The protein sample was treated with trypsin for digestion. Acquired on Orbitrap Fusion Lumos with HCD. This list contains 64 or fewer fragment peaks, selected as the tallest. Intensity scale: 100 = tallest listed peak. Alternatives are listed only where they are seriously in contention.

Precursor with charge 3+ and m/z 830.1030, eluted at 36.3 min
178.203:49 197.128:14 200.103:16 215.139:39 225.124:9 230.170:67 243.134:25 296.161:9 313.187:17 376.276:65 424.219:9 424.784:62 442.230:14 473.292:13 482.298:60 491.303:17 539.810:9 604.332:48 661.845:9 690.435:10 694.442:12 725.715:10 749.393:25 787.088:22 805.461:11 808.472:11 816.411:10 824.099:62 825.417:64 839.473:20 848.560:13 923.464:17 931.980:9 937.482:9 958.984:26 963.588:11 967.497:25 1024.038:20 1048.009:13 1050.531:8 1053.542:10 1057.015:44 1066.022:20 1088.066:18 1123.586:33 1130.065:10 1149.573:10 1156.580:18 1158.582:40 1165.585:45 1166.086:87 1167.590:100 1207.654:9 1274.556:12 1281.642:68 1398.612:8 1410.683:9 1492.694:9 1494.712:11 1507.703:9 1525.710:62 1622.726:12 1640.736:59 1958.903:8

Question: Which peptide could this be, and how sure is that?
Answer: ELAQIAGRPTEDEDDK[+229.1629]DK[+229.1629] (confidence 99%)

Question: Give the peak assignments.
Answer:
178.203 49 unknown
197.128 14 unknown
200.103 16 int. AQ
215.139 39 a2
225.124 9 b2-H2O
230.170 67 intact tag
243.134 25 b2
296.161 9 b3-H2O
313.187 17 int. LAQ
376.276 65 y1
424.219 9 b4-H2O
424.784 62 y3 2+
442.230 14 b4
473.292 13 y2-H2O
482.298 60 y4 2+
491.303 17 y2
539.810 9 y5 2+
604.332 48 y6 2+
661.845 9 y7 2+
690.435 10 unknown
694.442 12 unknown
725.715 10 y15 3+
749.393 25 y16 3+
787.088 22 y17 3+
805.461 11 unknown
808.472 11 unknown
816.411 10 y10-H2O 2+
824.099 62 parent-H2O 3+
825.417 64 y10 2+
839.473 20 b8
848.560 13 y3
923.464 17 y12-NH3 2+
931.980 9 y12 2+
937.482 9 unknown
958.984 26 y13-NH3 2+
963.588 11 y4
967.497 25 y13 2+
1024.038 20 y14 2+
1048.009 13 b17-H2O 2+
1050.531 8 unknown
1053.542 10 unknown
1057.015 44 b17 2+
1066.022 20 unknown
1088.066 18 y15 2+
1123.586 33 y16 2+
1130.065 10 unknown
1149.573 10 unknown
1156.580 18 unknown
1158.582 40 unknown
1165.585 45 unknown
1166.086 87 unknown
1167.590 100 unknown
1207.654 9 y6
1274.556 12 unknown
1281.642 68 b12
1398.612 8 unknown
1410.683 9 b13
1492.694 9 unknown
1494.712 11 unknown
1507.703 9 b14-H2O
1525.710 62 b14
1622.726 12 b15-H2O
1640.736 59 b15
1958.903 8 unknown